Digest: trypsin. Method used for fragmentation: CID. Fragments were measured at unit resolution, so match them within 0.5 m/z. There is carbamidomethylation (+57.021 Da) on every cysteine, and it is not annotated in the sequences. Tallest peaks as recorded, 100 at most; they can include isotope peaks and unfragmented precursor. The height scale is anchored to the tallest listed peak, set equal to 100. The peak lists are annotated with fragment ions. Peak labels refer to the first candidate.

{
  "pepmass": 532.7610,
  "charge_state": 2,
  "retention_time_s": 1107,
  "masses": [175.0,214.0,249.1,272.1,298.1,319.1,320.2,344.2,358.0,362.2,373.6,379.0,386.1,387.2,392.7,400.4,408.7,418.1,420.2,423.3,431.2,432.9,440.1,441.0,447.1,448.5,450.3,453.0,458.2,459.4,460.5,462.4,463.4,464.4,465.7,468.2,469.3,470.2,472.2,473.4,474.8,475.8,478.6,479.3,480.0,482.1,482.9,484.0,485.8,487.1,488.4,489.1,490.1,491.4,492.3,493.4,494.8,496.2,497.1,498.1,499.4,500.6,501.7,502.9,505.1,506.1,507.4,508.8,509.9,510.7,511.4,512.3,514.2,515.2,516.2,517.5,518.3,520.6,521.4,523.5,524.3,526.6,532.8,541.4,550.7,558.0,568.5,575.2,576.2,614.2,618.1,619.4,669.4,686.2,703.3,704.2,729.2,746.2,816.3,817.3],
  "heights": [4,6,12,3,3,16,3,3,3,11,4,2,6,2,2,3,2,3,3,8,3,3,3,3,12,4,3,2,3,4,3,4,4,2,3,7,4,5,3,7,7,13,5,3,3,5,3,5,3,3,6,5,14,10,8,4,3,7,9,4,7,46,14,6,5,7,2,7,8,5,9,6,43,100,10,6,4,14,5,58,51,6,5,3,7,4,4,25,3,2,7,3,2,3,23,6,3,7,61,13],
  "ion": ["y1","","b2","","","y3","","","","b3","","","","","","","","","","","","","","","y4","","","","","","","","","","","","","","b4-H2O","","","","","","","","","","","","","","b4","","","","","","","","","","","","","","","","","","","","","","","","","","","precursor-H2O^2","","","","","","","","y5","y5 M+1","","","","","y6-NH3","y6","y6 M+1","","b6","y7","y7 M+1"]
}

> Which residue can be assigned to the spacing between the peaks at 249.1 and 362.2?
The spacing of 113.1 matches leucine or isoleucine (L/I), whose residue mass is 113.1.

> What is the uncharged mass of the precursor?
1063.507 Da, found by subtracting 1.00728 from the m/z and multiplying the difference by 2.

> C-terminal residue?
Arginine [R].

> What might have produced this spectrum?
TM(+15.99)LQQQGSR (high)

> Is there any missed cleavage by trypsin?
Zero.